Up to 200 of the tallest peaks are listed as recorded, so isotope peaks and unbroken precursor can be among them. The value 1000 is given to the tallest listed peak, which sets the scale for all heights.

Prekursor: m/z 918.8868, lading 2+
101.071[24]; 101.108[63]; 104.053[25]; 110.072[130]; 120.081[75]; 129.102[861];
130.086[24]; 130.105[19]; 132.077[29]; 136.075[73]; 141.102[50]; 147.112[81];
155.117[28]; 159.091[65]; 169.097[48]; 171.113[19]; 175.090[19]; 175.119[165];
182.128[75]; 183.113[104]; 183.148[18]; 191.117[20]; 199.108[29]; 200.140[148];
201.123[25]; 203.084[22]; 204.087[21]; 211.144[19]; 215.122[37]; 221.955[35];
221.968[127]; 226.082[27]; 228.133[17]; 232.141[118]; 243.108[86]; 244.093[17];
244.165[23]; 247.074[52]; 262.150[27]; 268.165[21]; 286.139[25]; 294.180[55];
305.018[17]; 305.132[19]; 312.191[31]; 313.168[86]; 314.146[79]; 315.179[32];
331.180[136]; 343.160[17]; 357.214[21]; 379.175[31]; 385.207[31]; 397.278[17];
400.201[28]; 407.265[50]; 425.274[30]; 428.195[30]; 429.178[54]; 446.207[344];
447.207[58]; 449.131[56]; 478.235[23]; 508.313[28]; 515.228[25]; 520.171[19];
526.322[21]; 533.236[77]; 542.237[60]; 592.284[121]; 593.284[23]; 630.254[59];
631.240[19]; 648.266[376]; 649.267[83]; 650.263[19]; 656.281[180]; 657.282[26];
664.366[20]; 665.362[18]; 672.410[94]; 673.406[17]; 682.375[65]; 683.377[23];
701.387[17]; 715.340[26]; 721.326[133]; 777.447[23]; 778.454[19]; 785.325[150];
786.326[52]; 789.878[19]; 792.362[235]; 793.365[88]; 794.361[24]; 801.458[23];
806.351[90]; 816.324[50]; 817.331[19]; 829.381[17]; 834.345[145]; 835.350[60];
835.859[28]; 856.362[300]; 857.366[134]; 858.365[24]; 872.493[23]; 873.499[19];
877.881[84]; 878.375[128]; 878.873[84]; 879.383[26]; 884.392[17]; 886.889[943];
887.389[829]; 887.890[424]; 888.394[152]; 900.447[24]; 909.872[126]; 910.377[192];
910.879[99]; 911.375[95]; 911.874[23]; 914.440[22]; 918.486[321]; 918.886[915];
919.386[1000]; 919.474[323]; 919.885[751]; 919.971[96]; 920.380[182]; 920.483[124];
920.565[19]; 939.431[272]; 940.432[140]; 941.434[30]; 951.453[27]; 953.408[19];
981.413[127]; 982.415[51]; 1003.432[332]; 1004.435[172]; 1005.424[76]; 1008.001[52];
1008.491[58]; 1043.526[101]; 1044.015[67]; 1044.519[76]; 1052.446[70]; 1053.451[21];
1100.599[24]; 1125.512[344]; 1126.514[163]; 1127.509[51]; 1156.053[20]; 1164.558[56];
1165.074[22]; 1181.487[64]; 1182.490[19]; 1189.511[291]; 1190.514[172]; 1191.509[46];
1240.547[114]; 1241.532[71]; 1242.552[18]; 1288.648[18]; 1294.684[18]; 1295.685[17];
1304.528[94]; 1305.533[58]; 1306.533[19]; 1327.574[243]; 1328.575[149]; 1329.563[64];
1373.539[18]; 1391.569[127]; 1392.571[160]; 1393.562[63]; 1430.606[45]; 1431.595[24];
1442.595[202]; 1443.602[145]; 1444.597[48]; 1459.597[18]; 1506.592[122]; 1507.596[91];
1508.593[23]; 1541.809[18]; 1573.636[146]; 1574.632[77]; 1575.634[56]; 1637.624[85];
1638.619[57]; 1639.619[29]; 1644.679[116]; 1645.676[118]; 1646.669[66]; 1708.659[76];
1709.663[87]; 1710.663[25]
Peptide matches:
- KAMDSDWFAENYM(+15.99)GR - 0.99
Calculated monoisotopic mass: 1835.7607 Da
Error: -0.9 ppm
Share of listed intensity explained: 74%
Taxon: Homo sapiens
Neutral mass: 1835.759 Da
Residues the ladder does not order: none
Identified fragments: 101.108 is a1, 104.053 is imm M, 120.081 is imm F, 136.075 is imm Y, 159.091 is imm W, 175.090 is internal-AM-28, 175.119 is y1, 182.128 is b2-18, 183.113 is b2-17, 200.140 is b2, 203.084 is internal-AM, 226.082 is internal-EN-18, 232.141 is y2, 244.093 is internal-EN, 247.074 is internal-MD, 313.168 is b3-18, 315.179 is y3-64, 331.180 is b3, 379.175 is y3, 428.195 is b4-18, 429.178 is b4-17, 446.207 is b4, 447.207 is b4 M+1, 449.131 is internal-MDSD, 515.228 is b5-18, 533.236 is b5, 542.237 is y4, 592.284 is y5-64, 593.284 is y5-64 M+1, 630.254 is b6-18, 631.240 is b6-17, 648.266 is b6, 649.267 is b6 M+1, 656.281 is y5, 657.282 is y5 M+1, 721.326 is y6-64, 785.325 is y6, 786.326 is y6 M+1, 792.362 is y7-64, 793.365 is y7-64 M+1, 794.361 is y7-64 M+2, 806.351 is a7, 834.345 is b7, 835.350 is b7 M+1, 856.362 is y7, 857.366 is y7 M+1, 858.365 is y7 M+2, 886.889 is prec-64^2+, 887.389 is prec-64^2+ M+1, 887.890 is prec-64^2+ M+2, 888.394 is prec-64^2+ M+3, 909.872 is prec-18^2+, 910.377 is prec-17^2+, 910.879 is prec-17^2+ M+1, 911.375 is prec-17^2+ M+2, 911.874 is prec-17^2+ M+3, 918.886 is prec^2+, 919.386 is prec^2+ M+1, 919.885 is prec^2+ M+2, 920.380 is prec^2+ M+3, 939.431 is y8-64, 940.432 is y8-64 M+1, 941.434 is y8-64 M+2, 981.413 is b8, 982.415 is b8 M+1, 1003.432 is y8, 1004.435 is y8 M+1, 1052.446 is b9, 1053.451 is b9 M+1, 1125.512 is y9-64, 1126.514 is y9-64 M+1, 1127.509 is y9-64 M+2, 1181.487 is b10, 1182.490 is b10 M+1, 1189.511 is y9, 1190.514 is y9 M+1, 1191.509 is y9 M+2, 1304.528 is y10, 1305.533 is y10 M+1, 1306.533 is y10 M+2, 1327.574 is y11-64, 1328.575 is y11-64 M+1, 1391.569 is y11, 1392.571 is y11 M+1, 1442.595 is y12-64, 1443.602 is y12-64 M+1, 1444.597 is y12-64 M+2, 1506.592 is y12, 1507.596 is y12 M+1, 1508.593 is y12 M+2, 1573.636 is y13-64, 1574.632 is y13-64 M+1, 1575.634 is y13-64 M+2, 1637.624 is y13, 1638.619 is y13 M+1, 1639.619 is y13 M+2, 1644.679 is y14-64, 1645.676 is y14-64 M+1, 1646.669 is y14-64 M+2, 1708.659 is y14, 1709.663 is y14 M+1, 1710.663 is y14 M+2

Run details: The sample is from Homo sapiens. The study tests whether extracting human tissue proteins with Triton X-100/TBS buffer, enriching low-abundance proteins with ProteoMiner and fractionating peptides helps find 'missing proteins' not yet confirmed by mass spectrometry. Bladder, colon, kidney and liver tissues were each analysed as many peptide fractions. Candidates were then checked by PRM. Conditions of this sample: material: kidney tissue; method: LC-MS/MS, Q Exactive HF. How were the ions fragmented? By HCD.